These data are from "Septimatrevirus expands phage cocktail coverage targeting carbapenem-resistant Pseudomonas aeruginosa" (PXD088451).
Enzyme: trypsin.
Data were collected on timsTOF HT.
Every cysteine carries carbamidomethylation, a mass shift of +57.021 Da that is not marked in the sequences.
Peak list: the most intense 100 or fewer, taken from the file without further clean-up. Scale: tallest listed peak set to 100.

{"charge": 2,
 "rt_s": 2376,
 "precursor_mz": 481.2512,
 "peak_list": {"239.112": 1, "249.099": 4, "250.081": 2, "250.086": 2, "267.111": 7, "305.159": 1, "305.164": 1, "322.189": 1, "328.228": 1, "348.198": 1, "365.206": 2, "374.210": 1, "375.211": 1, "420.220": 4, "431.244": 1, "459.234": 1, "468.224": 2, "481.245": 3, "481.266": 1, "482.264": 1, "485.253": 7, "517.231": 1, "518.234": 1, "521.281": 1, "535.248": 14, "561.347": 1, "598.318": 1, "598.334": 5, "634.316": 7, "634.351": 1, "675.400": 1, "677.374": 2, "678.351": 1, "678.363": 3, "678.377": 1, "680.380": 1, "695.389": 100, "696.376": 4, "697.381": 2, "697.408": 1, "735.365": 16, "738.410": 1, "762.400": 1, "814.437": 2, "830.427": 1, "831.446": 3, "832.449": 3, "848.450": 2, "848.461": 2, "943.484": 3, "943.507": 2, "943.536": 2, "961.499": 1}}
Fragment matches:
322.189  y2 +FR
485.253  y3 +Y
598.334  y4 +I
695.389  y5 +P
348.198  y5^2
267.111  b2 +EH
305.164  y2-NH3
468.224  y3-NH3
678.363  y5-NH3
249.099  b2-H2O
459.234  b4-H2O
239.112  a2
961.499  precursor
374.210  int. PIY
521.281  int. PIYF
Best candidate: EHPIYFR (confident, 99%)
Elemental formula: C46H64N12O11
Monoisotopic mass: 960.4818 Da
Precursor error: +6.3 ppm
Intensity explained: 60%
Neutral mass: 960.488 Da
Order taken from the database: E1-H2, F6-R7